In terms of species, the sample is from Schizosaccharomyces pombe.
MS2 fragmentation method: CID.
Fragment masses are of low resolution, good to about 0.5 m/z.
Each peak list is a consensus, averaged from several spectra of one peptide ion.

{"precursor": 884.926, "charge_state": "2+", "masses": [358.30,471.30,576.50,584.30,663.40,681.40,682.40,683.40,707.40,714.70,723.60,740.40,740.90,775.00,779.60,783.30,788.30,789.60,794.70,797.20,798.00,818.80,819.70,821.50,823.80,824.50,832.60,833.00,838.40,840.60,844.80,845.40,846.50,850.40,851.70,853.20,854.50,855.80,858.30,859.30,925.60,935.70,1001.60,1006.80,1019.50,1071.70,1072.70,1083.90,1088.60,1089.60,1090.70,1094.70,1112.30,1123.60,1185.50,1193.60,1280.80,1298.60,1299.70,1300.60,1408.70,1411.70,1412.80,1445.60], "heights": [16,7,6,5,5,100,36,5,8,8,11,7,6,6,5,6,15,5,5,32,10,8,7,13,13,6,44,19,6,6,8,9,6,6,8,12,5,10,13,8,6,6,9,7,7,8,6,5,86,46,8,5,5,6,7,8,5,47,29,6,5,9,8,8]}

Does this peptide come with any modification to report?
Nope.

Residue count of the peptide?
The peptide has 15 residues.

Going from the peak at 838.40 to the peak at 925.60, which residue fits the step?
Between the peaks lies a gap of 87.20, matching serine (S), for which the residue mass is 87.03.

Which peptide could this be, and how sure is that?
NGWIPNRSYPPYFAS
Estimated confidence: 99%

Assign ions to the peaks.
584.30,y5
681.40,y6
1298.60,y11
1411.70,y12
358.30,b3
471.30,b4
838.40,b7
925.60,b8
1088.60,b9
1185.50,b10
1445.60,b12
723.60,b12 2+
797.20,b13 2+
832.60,b14 2+
663.40,y6-H2O
1280.80,y11-H2O
821.50,b7-NH3
1071.70,b9-NH3
1072.70,b9-NH3 M+1
1089.60,b9 M+1
1299.70,y11 M+1
1412.80,y12 M+1

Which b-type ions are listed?
b3, b4, b7, b8, b9, b10, b12, b13 and b14.

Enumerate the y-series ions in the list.
y5, y6, y11 and y12.